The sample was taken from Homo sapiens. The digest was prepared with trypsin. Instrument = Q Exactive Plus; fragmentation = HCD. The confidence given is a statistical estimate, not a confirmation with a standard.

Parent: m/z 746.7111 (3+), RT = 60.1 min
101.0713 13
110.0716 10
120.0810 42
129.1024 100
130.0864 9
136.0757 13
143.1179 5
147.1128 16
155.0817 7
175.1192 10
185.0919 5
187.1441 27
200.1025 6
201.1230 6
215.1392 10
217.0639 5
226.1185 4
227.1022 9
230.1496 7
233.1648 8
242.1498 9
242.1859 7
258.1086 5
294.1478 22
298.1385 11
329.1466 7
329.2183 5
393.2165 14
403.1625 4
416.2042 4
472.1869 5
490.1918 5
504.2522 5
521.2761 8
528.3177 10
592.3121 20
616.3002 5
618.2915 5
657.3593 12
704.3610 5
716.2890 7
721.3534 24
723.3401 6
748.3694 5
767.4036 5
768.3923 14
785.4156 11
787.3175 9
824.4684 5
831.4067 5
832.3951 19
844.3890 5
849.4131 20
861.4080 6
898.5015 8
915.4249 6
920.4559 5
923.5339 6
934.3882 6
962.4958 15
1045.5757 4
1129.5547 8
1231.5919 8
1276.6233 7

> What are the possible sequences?
1) TLKPGTM[Oxidation]SPEAFLQEAQVM[Oxidation]K: 0.99

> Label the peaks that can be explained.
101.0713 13 immonium Q
110.0716 10 unassigned
120.0810 42 immonium F
129.1024 100 y1-18
130.0864 9 y1-17
136.0757 13 unassigned
143.1179 5 unassigned
147.1128 16 y1
155.0817 7 unassigned
175.1192 10 unassigned
185.0919 5 unassigned
187.1441 27 a2
200.1025 6 unassigned
201.1230 6 unassigned
215.1392 10 b2
217.0639 5 unassigned
226.1185 4 unassigned
227.1022 9 unassigned
230.1496 7 y2-64
233.1648 8 unassigned
242.1498 9 unassigned
242.1859 7 unassigned
258.1086 5 unassigned
294.1478 22 y2
298.1385 11 internal-PEA
329.1466 7 internal-QEA
329.2183 5 y3-64
393.2165 14 y3
403.1625 4 internal-PGTM[Oxidation]
416.2042 4 y7-18^2
472.1869 5 unassigned
490.1918 5 unassigned
504.2522 5 y4-17
521.2761 8 y4
528.3177 10 y5-64
592.3121 20 y5
616.3002 5 unassigned
618.2915 5 unassigned
657.3593 12 y6-64
704.3610 5 unassigned
716.2890 7 unassigned
721.3534 24 y6
723.3401 6 unassigned
748.3694 5 unassigned
767.4036 5 unassigned
768.3923 14 unassigned
785.4156 11 y7-64
787.3175 9 unassigned
824.4684 5 unassigned
831.4067 5 y7-18
832.3951 19 unassigned
844.3890 5 unassigned
849.4131 20 y7
861.4080 6 unassigned
898.5015 8 y8-64
915.4249 6 unassigned
920.4559 5 unassigned
923.5339 6 unassigned
934.3882 6 unassigned
962.4958 15 y8
1045.5757 4 unassigned
1129.5547 8 b11
1231.5919 8 unassigned
1276.6233 7 b12

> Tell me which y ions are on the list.
y1, y2, y3, y4, y5, y6, y7 and y8.